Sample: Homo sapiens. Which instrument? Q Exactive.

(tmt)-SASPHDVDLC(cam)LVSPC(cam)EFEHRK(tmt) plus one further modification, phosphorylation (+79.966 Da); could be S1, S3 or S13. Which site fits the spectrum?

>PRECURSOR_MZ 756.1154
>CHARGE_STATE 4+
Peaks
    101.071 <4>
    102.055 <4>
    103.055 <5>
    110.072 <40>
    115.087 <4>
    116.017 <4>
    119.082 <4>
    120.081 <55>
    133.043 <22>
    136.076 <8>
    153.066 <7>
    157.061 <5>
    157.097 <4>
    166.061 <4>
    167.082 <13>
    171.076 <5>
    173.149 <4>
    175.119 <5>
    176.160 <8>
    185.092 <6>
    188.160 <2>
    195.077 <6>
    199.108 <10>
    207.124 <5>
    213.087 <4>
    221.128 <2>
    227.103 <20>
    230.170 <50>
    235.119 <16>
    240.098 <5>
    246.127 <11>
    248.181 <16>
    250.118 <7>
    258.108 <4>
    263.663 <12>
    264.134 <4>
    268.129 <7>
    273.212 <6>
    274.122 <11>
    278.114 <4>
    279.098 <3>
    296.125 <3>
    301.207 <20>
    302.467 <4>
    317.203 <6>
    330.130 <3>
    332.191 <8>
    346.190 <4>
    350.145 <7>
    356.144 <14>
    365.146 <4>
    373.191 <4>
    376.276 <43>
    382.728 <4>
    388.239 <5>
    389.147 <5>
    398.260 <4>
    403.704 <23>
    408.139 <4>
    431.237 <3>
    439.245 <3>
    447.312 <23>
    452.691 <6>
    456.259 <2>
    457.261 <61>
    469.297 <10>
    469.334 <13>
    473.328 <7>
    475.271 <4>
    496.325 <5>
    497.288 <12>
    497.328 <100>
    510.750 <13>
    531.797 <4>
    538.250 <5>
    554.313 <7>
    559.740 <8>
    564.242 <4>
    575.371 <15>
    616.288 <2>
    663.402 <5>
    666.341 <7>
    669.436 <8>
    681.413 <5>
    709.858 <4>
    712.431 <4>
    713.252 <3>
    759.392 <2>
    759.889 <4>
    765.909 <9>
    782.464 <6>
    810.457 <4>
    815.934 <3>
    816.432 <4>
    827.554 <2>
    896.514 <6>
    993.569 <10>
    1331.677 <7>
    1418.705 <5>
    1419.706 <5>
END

The site of modification is S3; the peptide is (tmt)-SAS(ph)PHDVDLC(cam)LVSPC(cam)EFEHRK(tmt). b1 at 317.203 and b2 at 388.239 can be explained by S3 but not by S1. Modification at S3 explains b6^2 at 452.691, b8^2 at 559.740 and y9 at 1418.705; modification at S13 does not.

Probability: 99%
Annotation: {"y1": 376.276, "y3": 669.436, "y8": 1331.677, "y8^2": 666.341, "y9": 1418.705, "y9^2": 709.858, "y10^2": 759.392, "y11^2": 815.934, "b1": 317.203, "b2": 388.239, "b6^2": 452.691, "b8^2": 559.740, "b9^2": 616.288, "b3-H3PO4": 457.261, "b4-H3PO4": 554.313, "b5-H3PO4^2": 346.190, "b6-H3PO4^2": 403.704, "b8-H3PO4^2": 510.750, "int DVD": 330.130, "int PHD": 350.145, "int C(cam)LV": 373.191, "int DLC(cam)": 389.147, "int PHDVD": 564.242, "imm. E": 102.055, "imm. H": 110.072, "imm. F": 120.081, "imm. C(cam)": 133.043, "whole tag": 230.170, "y10^2 13C": 759.889, "y11^2 13C": 816.432, "y9 13C": 1419.706}